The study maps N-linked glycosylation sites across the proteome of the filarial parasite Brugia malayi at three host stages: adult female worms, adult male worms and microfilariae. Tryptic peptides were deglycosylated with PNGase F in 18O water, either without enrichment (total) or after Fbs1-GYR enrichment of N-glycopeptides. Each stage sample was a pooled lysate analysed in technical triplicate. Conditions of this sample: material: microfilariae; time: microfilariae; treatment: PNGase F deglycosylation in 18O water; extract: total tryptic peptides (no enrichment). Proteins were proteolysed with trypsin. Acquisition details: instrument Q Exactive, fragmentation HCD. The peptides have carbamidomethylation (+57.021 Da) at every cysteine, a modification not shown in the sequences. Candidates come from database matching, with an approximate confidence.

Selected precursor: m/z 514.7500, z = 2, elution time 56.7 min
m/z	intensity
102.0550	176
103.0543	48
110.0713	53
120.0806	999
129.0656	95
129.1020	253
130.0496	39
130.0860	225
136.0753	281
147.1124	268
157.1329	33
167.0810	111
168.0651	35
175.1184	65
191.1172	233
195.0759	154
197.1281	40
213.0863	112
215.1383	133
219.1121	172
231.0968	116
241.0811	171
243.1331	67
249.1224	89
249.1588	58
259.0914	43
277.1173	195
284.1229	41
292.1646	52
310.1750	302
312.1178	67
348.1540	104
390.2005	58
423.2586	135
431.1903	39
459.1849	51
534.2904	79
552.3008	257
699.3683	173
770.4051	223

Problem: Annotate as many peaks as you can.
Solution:
m/z 102.0550: a1
m/z 120.0806: imm. F
m/z 129.1020: y1-H2O
m/z 130.0860: y1-NH3
m/z 136.0753: imm. Y
m/z 147.1124: y1
m/z 191.1172: AF-CO internal
m/z 215.1383: EL-CO internal
m/z 219.1121: AF internal
m/z 231.0968: a2
m/z 241.0811: b2-H2O
m/z 243.1331: EL internal
m/z 249.1224: FE-CO internal
m/z 259.0914: b2
m/z 277.1173: FE internal
m/z 292.1646: y2-H2O
m/z 310.1750: y2
m/z 312.1178: b3-H2O
m/z 348.1540: EAF internal
m/z 390.2005: FEL internal
m/z 423.2586: y3
m/z 459.1849: b4-H2O
m/z 534.2904: y4-H2O
m/z 552.3008: y4
m/z 699.3683: y5
m/z 770.4051: y6

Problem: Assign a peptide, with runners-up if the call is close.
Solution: EEAFELYK
Confidence: 99%

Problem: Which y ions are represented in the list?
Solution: y1, y2, y3, y4, y5 and y6.